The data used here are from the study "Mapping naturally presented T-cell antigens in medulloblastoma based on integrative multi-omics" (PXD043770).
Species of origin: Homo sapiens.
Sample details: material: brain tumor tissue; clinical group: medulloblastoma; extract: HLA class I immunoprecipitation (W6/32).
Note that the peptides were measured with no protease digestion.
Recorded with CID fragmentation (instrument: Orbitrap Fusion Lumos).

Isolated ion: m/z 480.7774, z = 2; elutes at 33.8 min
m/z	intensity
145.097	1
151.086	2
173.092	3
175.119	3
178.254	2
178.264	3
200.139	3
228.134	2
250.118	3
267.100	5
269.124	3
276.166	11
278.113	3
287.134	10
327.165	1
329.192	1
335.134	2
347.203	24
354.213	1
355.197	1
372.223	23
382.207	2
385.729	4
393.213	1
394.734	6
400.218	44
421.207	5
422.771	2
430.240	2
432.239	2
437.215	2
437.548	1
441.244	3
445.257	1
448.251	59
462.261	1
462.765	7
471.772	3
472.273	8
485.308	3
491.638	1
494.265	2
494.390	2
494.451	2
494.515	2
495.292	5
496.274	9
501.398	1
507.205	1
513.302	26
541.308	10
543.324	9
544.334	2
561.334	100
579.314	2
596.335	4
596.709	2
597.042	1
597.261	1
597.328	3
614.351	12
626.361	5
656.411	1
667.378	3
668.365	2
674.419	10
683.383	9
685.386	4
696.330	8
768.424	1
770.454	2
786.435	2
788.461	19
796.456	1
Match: ATNILTATR
Certainty: high, 99%
PTMs: none | Chemical formula: C40H73N13O14 | Calculated monoisotopic mass: 959.5400 Da | Explained intensity: 80% | Protein match: Arf-GAP with coiled-coil, ANK repeat and PH domain-containing protein 2 (ACAP2, Q15057) | Measured neutral mass: 959.540 Da
Labelled peaks: 561.334 (y5) | 448.251 (y4) | 400.218 (b4) | 513.302 (b5) | 347.203 (y3) | 372.223 (a4) | 788.461 (y7) | 614.351 (b6) | 276.166 (y2) | 674.419 (y6) | 287.134 (b3) | 543.324 (y5-H2O) | 496.274 (b5-NH3) | 394.734 (y7^2) | 495.292 (b5-H2O) | 685.386 (b7) | 596.335 (b6-H2O) | 385.729 (y7-H2O^2) | 597.328 (b6-NH3) | 269.124 (b3-H2O) | 200.139 (internal NI-CO) | 667.378 (b7-H2O) | 485.308 (a5) | 471.772 (precursor-H2O^2) | 175.119 (y1) | 173.092 (b2) | 430.240 (y4-H2O) | 668.365 (b7-NH3) | 382.207 (b4-H2O) | 786.435 (b8) | 228.134 (internal NI) | 770.454 (y7-H2O) | 656.411 (y6-H2O) | 445.257 (y8^2) | 145.097 (a2) | 329.192 (y3-H2O) | 768.424 (b8-H2O)